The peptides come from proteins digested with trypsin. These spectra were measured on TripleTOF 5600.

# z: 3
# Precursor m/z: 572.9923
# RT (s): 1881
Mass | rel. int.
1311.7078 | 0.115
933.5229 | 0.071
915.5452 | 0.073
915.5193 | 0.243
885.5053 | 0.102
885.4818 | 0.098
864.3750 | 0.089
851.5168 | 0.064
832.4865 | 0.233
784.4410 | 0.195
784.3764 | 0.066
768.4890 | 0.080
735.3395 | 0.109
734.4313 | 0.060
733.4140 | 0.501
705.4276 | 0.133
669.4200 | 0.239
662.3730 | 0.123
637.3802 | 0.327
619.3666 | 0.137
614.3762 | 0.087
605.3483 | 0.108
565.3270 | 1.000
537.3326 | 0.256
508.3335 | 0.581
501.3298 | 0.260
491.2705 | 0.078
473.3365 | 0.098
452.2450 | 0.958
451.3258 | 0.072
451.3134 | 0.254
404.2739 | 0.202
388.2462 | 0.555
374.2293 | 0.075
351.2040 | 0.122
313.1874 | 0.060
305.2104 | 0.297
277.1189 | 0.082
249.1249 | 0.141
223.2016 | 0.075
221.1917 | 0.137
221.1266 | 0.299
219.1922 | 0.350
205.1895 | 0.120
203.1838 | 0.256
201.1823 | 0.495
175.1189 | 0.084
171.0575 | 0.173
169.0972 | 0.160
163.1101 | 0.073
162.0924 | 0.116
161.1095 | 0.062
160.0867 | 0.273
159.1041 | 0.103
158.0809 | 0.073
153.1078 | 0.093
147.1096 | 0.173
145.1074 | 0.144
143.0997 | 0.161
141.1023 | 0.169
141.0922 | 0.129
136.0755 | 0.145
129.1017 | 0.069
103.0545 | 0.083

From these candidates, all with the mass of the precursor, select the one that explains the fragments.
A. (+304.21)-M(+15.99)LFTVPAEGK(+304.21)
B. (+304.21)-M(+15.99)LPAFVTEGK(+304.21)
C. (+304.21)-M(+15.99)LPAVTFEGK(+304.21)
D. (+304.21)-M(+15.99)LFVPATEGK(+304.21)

C. Ion types: b and y; matched: 5 for A, 7 for B, 11 for C and 5 for D.

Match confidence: very high
Assigned peaks:
m/z 141.1023: internal PA-CO
m/z 169.0972: internal PA
m/z 305.2104: cleaved tag
m/z 451.3134: y1
m/z 452.2450: b1
m/z 501.3298: b2-CH4SO
m/z 508.3335: y2
m/z 537.3326: a2
m/z 565.3270: b2
m/z 619.3666: y3-H2O
m/z 637.3802: y3
m/z 662.3730: b3
m/z 669.4200: b4-CH4SO
m/z 733.4140: b4
m/z 768.4890: b5-CH4SO
m/z 784.4410: y4
m/z 832.4865: b5
m/z 885.5053: y5
m/z 915.5193: b6-H2O
m/z 933.5229: b6